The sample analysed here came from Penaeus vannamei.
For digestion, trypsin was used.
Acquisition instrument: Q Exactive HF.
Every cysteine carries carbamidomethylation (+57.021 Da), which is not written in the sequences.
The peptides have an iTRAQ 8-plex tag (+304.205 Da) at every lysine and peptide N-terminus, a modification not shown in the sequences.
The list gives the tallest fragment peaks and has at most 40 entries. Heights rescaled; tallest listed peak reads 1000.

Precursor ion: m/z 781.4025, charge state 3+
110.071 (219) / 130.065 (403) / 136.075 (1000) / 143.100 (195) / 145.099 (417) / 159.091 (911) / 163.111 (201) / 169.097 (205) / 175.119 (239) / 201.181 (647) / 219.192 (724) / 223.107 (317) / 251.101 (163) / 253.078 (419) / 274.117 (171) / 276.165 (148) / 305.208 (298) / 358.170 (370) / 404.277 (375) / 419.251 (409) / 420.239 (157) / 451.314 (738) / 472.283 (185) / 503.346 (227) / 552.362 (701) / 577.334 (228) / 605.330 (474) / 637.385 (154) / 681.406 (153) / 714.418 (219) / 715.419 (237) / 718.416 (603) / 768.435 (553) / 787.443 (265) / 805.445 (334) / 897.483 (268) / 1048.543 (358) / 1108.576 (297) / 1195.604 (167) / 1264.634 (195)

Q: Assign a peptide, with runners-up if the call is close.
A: {"NWISWGFSYESETK": "firm, 99%"}

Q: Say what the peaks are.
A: Imm-Y = 136.08, Imm-W = 159.09, y1 = 451.31, y2 = 552.36, b3 = 718.42, y4 = 768.44, b2 = 605.33, b1 = 419.25, b6 = 1048.54, b4 = 805.45, int. SY-CO = 223.11, tag ion = 305.21, y5 = 897.48, a2 = 577.33, b8-H2O = 1264.63, int. SW = 274.12, b7 = 1195.60, int. SY = 251.10, y3 = 681.41

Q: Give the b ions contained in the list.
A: b1, b2, b3, b4, b6 and b7.